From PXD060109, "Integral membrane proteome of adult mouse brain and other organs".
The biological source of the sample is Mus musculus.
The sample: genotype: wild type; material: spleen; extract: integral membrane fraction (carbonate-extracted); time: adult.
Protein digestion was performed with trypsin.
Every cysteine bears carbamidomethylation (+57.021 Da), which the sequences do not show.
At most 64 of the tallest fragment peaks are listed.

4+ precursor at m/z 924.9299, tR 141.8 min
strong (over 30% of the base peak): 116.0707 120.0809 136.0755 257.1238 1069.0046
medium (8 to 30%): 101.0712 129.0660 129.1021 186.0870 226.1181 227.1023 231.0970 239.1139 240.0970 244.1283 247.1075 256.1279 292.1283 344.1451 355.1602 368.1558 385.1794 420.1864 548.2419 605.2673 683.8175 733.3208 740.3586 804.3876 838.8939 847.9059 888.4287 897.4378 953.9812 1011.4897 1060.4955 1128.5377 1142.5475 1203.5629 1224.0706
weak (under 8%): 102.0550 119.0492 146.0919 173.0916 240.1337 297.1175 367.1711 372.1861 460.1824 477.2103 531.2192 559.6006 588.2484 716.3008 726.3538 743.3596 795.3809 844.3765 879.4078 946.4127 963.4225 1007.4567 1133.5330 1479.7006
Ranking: {"EKAEERPTFDYLQSVLDDFYTATEGQYQQQP": "99%"}
PTMs: none; Calculated mass: 3695.6904 Da; Explained intensity: 77%; Backbone bonds with an ion: 15 of 30; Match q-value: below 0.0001; Taxon: Mus musculus; Order not shown by the fragments: E1-R6, P7-D10, T21-Q28
Fragment assignments:
ion	m/z
immonium Q	101.07
a_1	102.06
y_1	116.07
immonium F	120.08
immonium Y	136.08
internal TA	173.09
internal GQ	186.09
y_2-H2O	226.12
y_2-NH3	227.10
internal TE	231.10
b_2-H2O	240.13
y_2	244.13
internal QQ	257.12
internal QY	292.13
internal LDD	344.15
y_3-NH3	355.16
y_3	372.19
internal QQQ	385.18
internal QYQ	420.19
internal GQYQ	477.21
internal QYQQ	548.24
b_11++	683.82
b_12++	740.36
b_6	743.36
b_13-H2O++	795.38
b_13++	804.39
b_14-H2O++	838.89
b_14++	847.91
b_15-H2O++	888.43
b_15++	897.44
b_16++	953.98
b_17++	1011.49
b_18-NH3++	1060.50
b_18++	1069.00
b_19-H2O++	1133.53
b_19++	1142.55
b_10	1203.56
b_20++	1224.07
b_12	1479.70